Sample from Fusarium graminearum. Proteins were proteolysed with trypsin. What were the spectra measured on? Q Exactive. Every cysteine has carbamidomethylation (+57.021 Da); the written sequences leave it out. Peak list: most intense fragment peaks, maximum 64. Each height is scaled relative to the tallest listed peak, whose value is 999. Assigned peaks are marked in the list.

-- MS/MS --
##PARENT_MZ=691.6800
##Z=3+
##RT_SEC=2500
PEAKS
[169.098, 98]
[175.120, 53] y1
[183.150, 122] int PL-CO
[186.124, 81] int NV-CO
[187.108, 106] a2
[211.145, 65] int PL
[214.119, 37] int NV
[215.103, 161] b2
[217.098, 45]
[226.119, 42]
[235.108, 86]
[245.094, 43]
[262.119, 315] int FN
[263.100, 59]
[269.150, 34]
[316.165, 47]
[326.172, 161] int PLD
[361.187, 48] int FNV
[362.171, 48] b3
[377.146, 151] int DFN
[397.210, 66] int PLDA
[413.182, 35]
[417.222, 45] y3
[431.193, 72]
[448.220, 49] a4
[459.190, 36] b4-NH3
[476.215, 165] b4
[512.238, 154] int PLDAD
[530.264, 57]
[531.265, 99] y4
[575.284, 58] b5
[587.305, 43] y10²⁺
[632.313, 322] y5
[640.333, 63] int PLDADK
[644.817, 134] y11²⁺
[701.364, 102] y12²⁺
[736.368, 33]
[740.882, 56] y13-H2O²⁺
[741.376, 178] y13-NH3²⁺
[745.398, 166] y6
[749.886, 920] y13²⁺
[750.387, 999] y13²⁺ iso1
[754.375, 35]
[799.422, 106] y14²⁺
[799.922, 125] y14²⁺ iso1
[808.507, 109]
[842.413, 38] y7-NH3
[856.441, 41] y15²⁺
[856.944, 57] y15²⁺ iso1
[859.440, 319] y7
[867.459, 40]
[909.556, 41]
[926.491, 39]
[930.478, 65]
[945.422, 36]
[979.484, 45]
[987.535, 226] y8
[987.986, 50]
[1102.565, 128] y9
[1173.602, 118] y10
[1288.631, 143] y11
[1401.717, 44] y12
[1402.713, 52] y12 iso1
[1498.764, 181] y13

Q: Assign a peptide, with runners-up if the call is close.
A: VDFNVPLDADKNITNNQR
Certainty: probable, 90%
Next best: -

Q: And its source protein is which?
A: Phosphoglycerate kinase (FUG_LOCUS133264, A0A679NZP7, Gibberella zeae), residues 139 to 156.

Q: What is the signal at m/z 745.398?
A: For m/z 745.398, the assignment is y6: the last 6 residues (ITNNQR), charge 1+.

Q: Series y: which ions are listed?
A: y1, y3, y4, y5, y6, y7, y8, y9, y10, y11, y12, y13, y14 and y15.